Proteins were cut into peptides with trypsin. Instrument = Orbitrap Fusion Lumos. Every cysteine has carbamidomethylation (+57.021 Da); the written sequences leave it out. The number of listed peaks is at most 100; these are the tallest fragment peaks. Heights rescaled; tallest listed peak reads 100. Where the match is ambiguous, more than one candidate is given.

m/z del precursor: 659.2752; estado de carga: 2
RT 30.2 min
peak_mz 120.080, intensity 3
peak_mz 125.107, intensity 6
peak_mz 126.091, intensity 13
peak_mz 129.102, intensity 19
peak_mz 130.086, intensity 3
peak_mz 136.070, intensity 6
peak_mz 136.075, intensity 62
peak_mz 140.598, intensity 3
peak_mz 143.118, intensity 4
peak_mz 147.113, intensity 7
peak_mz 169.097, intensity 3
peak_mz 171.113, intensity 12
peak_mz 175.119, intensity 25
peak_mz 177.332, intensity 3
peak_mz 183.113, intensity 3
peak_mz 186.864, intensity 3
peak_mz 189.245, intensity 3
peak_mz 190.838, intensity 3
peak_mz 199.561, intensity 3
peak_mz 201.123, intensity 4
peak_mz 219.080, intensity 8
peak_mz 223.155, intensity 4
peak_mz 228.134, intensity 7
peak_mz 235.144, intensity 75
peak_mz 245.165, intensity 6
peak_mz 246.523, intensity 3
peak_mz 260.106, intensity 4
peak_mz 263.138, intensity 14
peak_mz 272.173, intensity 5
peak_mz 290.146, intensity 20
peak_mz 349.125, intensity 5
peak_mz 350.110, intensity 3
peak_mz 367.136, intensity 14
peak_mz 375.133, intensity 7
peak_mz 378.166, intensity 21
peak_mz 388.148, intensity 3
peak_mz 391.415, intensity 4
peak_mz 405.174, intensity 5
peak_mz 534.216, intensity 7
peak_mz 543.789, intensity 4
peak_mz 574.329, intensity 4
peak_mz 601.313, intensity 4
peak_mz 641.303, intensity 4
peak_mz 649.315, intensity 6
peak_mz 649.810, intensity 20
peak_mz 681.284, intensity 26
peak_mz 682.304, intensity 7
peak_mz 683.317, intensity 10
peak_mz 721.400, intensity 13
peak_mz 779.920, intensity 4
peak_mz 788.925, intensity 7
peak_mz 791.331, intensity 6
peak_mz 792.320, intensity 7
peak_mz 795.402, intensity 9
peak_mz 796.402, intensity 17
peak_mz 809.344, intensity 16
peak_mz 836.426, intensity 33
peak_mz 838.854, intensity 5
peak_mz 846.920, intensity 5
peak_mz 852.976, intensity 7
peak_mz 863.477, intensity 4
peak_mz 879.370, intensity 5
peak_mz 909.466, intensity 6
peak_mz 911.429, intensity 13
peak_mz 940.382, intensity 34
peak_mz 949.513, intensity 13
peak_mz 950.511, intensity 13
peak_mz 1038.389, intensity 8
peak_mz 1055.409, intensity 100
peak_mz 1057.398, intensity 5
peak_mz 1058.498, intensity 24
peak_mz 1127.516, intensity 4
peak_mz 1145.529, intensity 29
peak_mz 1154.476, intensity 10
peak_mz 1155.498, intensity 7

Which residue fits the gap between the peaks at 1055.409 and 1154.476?
gap=99.067; residue=valine (V); residue mass=99.068

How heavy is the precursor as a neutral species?
1316.536 Da, i.e. (m/z − 1.00728) × 2.

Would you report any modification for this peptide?
None to report.

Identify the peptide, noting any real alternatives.
YVDMQFEDDR
ID confidence: 0.99
Alternatives: none in contention

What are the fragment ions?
{"immonium F": 120.080, "immonium Y": 136.075, "y1": 175.119, "a2": 235.144, "MQ internal": 260.106, "b2": 263.138, "y2": 290.146, "DMQ internal": 375.133, "b3": 378.166, "y3-NH3": 388.148, "y3": 405.174, "y4": 534.216, "y5": 681.284, "y6-H2O": 791.331, "y6-NH3": 792.320, "y6": 809.344, "y7": 940.382, "y8-NH3": 1038.389, "y8": 1055.409, "y9": 1154.476}

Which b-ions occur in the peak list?
b2 and b3.

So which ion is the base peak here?
m/z: 1055.409 | Ion: y8 | Description: the last 8 residues (DMQFEDDR), charge 1+